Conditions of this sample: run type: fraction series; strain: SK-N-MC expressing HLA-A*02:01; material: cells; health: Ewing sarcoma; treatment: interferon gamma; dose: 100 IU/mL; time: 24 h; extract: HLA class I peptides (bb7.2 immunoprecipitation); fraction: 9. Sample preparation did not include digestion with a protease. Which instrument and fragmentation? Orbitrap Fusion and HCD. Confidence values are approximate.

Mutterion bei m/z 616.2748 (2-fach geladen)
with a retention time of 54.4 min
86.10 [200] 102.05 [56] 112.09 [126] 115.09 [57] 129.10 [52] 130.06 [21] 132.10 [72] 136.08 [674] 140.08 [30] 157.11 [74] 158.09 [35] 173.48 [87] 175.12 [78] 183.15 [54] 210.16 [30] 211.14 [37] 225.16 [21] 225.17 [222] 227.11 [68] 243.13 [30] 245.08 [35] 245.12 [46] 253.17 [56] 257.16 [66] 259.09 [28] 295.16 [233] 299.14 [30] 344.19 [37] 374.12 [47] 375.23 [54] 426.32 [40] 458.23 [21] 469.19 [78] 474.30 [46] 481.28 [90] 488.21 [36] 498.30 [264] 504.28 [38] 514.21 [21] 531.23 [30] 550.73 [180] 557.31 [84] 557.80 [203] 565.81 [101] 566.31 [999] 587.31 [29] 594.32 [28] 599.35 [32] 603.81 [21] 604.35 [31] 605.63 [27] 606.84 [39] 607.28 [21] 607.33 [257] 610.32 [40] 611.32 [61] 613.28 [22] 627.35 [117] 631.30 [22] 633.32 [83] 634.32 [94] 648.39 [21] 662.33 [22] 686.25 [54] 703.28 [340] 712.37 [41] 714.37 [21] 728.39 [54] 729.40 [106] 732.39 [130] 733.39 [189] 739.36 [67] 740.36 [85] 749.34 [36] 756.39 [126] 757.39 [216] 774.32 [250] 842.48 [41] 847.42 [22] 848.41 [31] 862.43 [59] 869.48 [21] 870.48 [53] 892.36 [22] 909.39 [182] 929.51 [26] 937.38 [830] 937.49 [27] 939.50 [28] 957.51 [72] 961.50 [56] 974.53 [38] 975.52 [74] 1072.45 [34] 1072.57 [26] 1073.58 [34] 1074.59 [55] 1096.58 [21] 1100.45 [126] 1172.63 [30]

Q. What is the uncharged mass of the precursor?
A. With 1.00728 as the proton mass, (m/z − 1.00728) × 2 = 1230.535 Da.

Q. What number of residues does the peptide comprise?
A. It contains 10 residues.

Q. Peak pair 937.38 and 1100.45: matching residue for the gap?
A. With a residue mass of 163.06, tyrosine (Y) matches the gap of 163.07.

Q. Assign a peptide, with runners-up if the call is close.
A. RMNEGDAYYL
Confidence: 0.99

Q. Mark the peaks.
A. 86.10 Imm-L/I; 102.05 Imm-E; 112.09 Imm-R-NH3; 132.10 y1; 136.08 Imm-Y; 295.16 y2; 458.23 y3; 469.19 b8^2; 514.21 b4-NH3; 531.23 b4; 550.73 b9^2; 686.25 b6-NH3; 703.28 b6; 774.32 b7; 909.39 a8; 937.38 b8; 1072.45 a9; 1100.45 b9
Another precursor seems to contribute: RLLDEEISRV (2+), giving 474.30 y4; 498.30 b4; 627.35 b5; 732.39 y6; 756.39 b6; 847.42 y7; 869.48 b7; 1073.58 y9